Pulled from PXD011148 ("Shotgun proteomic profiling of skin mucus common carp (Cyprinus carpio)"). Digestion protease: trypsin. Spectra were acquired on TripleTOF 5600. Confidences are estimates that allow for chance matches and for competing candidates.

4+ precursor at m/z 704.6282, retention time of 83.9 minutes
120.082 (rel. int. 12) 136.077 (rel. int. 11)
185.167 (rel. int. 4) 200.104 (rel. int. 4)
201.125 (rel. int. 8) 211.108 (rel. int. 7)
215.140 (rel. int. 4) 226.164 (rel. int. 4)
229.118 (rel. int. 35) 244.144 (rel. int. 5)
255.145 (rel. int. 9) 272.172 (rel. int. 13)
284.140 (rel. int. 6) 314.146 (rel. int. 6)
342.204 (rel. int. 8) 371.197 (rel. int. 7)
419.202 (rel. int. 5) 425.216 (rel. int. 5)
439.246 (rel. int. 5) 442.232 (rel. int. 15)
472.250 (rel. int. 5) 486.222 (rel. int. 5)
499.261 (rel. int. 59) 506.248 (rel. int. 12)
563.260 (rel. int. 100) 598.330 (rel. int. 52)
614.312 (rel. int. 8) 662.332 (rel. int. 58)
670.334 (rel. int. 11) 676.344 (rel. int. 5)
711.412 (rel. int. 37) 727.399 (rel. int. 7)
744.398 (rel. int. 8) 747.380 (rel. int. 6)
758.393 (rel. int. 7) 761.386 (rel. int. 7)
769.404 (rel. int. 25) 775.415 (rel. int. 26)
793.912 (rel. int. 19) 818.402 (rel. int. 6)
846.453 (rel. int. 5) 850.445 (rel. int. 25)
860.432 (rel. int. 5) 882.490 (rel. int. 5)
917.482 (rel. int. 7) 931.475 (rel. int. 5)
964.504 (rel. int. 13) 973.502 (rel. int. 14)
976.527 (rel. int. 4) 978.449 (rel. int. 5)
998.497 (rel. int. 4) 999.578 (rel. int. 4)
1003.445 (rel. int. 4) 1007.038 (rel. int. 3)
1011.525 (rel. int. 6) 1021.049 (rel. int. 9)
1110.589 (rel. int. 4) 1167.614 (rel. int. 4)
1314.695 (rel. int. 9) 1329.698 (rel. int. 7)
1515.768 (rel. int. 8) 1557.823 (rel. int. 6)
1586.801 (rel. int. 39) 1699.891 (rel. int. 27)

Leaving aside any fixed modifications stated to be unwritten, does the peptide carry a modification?
Yes, list oxidation on M24.

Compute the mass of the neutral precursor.
2814.484 Da = 4 × (m/z − 1.00728).

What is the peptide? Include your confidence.
1) EVIPTDKVEVGFKDLDAAILVGSM[Oxidation]PR | fairly confident, 85%
2) EVIPTDKVDVAFKDLDAAILVGSM[Oxidation]PR | doubtful, 10%

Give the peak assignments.
y5 563.260; y5-CH4SO 499.261; y6 662.332; y6-CH4SO 598.330; y7-CH4SO 711.412; b2 229.118; y7 775.415; int(PTDK) 442.232; b18^2+ 964.504; y2 272.172; imm. F 120.082; y4 506.248; y2-NH3 255.145; b19^2+ 1021.049; b12 1314.695; a2 201.125; b3 342.204; b2-H2O 211.108; y7-NH3 758.393; b14 1557.823; b9 1011.525; y3 419.202; b8 882.490; b10 1110.589; b11 1167.614